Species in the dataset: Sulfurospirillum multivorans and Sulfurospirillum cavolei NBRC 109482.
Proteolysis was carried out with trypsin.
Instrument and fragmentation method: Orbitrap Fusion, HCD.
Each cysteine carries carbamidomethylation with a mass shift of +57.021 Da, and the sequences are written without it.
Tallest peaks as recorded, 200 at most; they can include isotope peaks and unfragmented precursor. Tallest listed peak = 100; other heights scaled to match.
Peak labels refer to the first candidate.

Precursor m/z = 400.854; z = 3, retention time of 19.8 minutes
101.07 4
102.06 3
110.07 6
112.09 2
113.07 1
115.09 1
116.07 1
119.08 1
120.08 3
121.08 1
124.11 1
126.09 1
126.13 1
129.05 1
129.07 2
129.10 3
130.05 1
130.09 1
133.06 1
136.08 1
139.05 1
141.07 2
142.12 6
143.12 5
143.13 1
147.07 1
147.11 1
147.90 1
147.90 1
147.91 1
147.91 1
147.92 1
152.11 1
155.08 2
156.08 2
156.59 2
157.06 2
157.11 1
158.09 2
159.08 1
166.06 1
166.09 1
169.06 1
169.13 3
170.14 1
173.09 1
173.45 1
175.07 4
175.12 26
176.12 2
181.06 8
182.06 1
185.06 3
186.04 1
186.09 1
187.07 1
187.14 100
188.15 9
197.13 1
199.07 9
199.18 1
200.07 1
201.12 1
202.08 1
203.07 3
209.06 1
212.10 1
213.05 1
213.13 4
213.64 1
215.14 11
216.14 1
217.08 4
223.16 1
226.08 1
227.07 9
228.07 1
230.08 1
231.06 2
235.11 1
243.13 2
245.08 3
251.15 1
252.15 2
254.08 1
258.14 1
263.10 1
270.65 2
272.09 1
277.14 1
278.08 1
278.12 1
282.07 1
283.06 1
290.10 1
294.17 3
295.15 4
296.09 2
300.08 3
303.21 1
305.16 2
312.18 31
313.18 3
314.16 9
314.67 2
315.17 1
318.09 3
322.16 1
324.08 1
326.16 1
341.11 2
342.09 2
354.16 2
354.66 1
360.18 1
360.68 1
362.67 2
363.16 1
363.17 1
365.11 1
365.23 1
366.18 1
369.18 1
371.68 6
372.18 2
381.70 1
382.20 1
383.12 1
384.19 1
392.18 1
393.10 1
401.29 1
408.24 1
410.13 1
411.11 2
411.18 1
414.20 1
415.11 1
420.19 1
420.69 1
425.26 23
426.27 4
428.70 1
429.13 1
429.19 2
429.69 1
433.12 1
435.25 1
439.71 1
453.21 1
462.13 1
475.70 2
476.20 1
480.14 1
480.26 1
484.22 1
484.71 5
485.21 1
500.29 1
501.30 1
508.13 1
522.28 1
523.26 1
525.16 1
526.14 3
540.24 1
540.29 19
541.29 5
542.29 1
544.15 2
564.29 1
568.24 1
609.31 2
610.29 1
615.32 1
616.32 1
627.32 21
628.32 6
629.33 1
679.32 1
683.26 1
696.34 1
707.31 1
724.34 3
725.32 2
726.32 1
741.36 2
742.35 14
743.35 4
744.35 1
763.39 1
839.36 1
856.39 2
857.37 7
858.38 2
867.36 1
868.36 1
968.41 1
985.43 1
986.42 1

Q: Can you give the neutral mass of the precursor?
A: 1199.540 Da = 3 × (m/z − 1.00728).

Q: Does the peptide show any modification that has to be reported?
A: Yes, the peptide has deamidation on N5.

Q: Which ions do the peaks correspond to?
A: [(187.14, "a2"), (312.18, "y2"), (175.12, "y1"), (425.26, "y3"), (627.32, "y5"), (540.29, "y4"), (742.35, "y6"), (215.14, "b2"), (314.16, "y5(2+)"), (188.15, "a2 isotope"), (227.07, "ED-18 internal"), (857.37, "y7"), (110.07, "imm. H"), (371.68, "y6(2+)"), (628.32, "y5 isotope"), (484.71, "y8-18(2+)"), (541.29, "y4 isotope"), (295.15, "y2-17"), (743.35, "y6 isotope"), (426.27, "y3 isotope"), (175.07, "N[Deamidated]S-28 internal"), (217.08, "ED-28 internal"), (213.13, "y3(2+)"), (300.08, "DN[Deamidated]S-18 internal"), (102.06, "imm. E"), (318.09, "DN[Deamidated]S internal"), (203.07, "N[Deamidated]S internal"), (245.08, "ED internal"), (313.18, "y2 isotope"), (294.17, "y2-18"), (185.06, "N[Deamidated]S-18 internal"), (724.34, "y6-18"), (270.65, "y4(2+)"), (158.09, "y1-17"), (858.38, "y7 isotope"), (314.67, "y5(2+) isotope"), (305.16, "y5-18(2+)"), (429.19, "y7(2+)"), (362.67, "y6-18(2+)"), (372.18, "y6(2+) isotope"), (609.31, "y5-18"), (725.32, "y6-17"), (243.13, "IE internal"), (176.12, "y1 isotope"), (156.59, "y2(2+)"), (231.06, "DN[Deamidated] internal"), (112.09, "imm. R-17"), (251.15, "IH internal"), (197.13, "b2-18"), (408.24, "y3-17"), (523.26, "y4-17"), (986.42, "y8"), (839.36, "y7-18"), (420.19, "y7-18(2+)"), (216.14, "b2 isotope"), (485.21, "y8-18(2+) isotope"), (610.29, "y5-17"), (157.11, "y1-18"), (433.12, "DN[Deamidated]SD internal"), (968.41, "y8-18"), (213.64, "y3(2+) isotope"), (363.16, "y6-17(2+)"), (522.28, "y4-18"), (744.35, "y6 2nd isotope"), (228.07, "ED-18 internal isotope"), (366.18, "DIH internal"), (420.69, "y7-18(2+) isotope"), (453.21, "SDIH internal"), (363.17, "y6-18(2+) isotope"), (726.32, "y6-17 isotope"), (429.69, "y7(2+) isotope"), (223.16, "IH-28 internal"), (629.33, "y5 2nd isotope"), (542.29, "y4 2nd isotope"), (315.17, "y5(2+) 2nd isotope")]

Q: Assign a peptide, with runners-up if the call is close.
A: TIEDN[Deamidated]SDIHR
ID confidence: 0.99